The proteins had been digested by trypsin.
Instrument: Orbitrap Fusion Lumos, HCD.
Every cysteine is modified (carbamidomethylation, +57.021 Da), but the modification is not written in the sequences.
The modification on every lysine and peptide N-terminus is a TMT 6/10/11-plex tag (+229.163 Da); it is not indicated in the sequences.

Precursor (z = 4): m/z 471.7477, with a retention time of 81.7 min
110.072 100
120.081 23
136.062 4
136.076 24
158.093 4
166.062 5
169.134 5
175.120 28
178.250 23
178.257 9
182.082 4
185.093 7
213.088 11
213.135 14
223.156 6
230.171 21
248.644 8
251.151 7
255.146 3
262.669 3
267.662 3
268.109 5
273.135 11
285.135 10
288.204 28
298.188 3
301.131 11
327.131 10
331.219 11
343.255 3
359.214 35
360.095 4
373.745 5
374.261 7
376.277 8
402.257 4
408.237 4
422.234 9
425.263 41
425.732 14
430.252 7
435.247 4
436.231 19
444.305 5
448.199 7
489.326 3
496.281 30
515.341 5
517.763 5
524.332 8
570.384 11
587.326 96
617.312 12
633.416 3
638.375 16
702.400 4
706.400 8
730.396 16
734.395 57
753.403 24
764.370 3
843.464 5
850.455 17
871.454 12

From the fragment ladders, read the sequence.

Charge 4+ and m/z 471.7477 put the neutral mass of the precursor at 1882.962 Da.

Reading from the C-terminal end, the y series starts at water plus a proton (19.018):
y1 175.120: +156.102 = R
y2 288.204: +113.084 = L/I
y3 425.263: +137.059 = H
y4 524.332: +99.069 = V
y5 638.375: +114.043 = N
y6 753.403: +115.028 = D
y7 850.455: +97.052 = P
What is left from the last y ion to MH+: 1033.51 = a gap that this step does not resolve

b-ion series, N-terminus onward, starting at 1.007 (a proton):
b1 359.214: +358.207 = E with the terminal +229.16
b3 587.326: +228.112 = a gap consistent with D + L/I, or E + V, or M + P
b4 734.395: +147.069 = F
b5 871.454: +137.059 = H

b 871.454 plus y 850.455 differs from the neutral mass plus two protons by 163.07 = Y

Sequence with mass gaps: E<gap 228.112>FHYPDNVHLR. Any L could be I.

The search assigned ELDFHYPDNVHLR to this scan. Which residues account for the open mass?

LD accounts for the 228.112 gap (calc. 228.111).
The peptide's calculated mass is 1882.953 Da.

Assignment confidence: very high
Interpreted peaks:
Imm-H	110.072
Imm-F	120.081
Imm-Y	136.076
y1-NH3	158.093
y1	175.120
int(PD-CO)	185.093
int(PD)	213.088
y3²⁺	213.135
int(HL-CO)	223.156
cleaved tag	230.171
int(HL)	251.151
y4²⁺	262.669
int(HY-CO)	273.135
int(FH)	285.135
y2	288.204
int(HY)	301.131
int(PDN)	327.131
a1	331.219
b1	359.214
y3-NH3	408.237
y3	425.263
y7²⁺	425.732
b5²⁺	436.231
a2	444.305
int(FHY)	448.199
b6²⁺	517.763
y4	524.332
b3	587.326
y5	638.375
a4	706.400
b4	734.395
y6	753.403
a5	843.464
y7	850.455
b5	871.454